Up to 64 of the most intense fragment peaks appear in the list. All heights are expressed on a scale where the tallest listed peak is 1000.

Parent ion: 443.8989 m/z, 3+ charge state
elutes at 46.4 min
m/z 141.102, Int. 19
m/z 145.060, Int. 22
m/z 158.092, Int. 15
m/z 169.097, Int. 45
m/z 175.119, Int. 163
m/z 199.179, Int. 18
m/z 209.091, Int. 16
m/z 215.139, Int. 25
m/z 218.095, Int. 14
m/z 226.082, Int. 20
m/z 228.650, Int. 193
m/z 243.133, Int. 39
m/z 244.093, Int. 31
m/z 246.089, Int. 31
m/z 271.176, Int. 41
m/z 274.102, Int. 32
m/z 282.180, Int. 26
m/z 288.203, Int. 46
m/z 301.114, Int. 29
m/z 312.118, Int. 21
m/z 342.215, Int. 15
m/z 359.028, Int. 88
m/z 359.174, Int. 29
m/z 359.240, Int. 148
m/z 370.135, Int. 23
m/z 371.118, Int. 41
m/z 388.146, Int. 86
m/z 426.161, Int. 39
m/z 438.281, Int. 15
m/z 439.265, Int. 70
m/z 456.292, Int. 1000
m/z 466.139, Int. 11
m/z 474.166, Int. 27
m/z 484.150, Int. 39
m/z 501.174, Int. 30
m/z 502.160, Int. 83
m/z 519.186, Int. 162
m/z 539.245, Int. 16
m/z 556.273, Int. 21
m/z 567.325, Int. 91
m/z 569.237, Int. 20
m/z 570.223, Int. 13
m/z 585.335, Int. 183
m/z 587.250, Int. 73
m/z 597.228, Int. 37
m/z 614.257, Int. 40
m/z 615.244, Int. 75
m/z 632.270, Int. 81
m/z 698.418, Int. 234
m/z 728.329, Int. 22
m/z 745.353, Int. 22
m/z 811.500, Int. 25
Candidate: SGENMLLEPALR
Match probability: 99%
Mods: none
Formula: C56H96N16O19S
Precursor mass error: -0.7 ppm
Share of listed intensity explained: 88%
Protein: Uncharacterized protein C1orf87 (C1orf87, Q8N0U7)
Residues: 530-541
Organism: Homo sapiens
Order taken from the database: S1-G2
Assigned peaks: 456.292 -> y4 | 698.418 -> y6 | 228.650 -> y4++ | 585.335 -> y5 | 175.119 -> y1 | 519.186 -> b5 | 359.240 -> y3 | 567.325 -> y5-H2O | 388.146 -> b4 | 502.160 -> b5-NH3 | 632.270 -> b6 | 615.244 -> b6-NH3 | 439.265 -> y4-NH3 | 288.203 -> y2 | 169.097 -> internal PA | 271.176 -> y2-NH3 | 371.118 -> b4-NH3 | 614.257 -> b6-H2O | 243.133 -> internal LE | 274.102 -> b3 | 244.093 -> internal EN | 246.089 -> internal NM | 501.174 -> b5-H2O | 359.174 -> internal NML | 301.114 -> internal GEN | 282.180 -> internal PAL | 215.139 -> internal LE-CO | 811.500 -> y7 | 370.135 -> b4-H2O | 745.353 -> b7 | 145.060 -> b2 | 728.329 -> b7-NH3 | 226.082 -> internal EN-H2O | 141.102 -> internal PA-CO | 158.092 -> y1-NH3 | 438.281 -> y4-H2O | 342.215 -> y3-NH3 | 218.095 -> internal NM-CO

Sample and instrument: The biological source of the sample is Homo sapiens. For digestion, trypsin was used. Peptide fragmentation: HCD.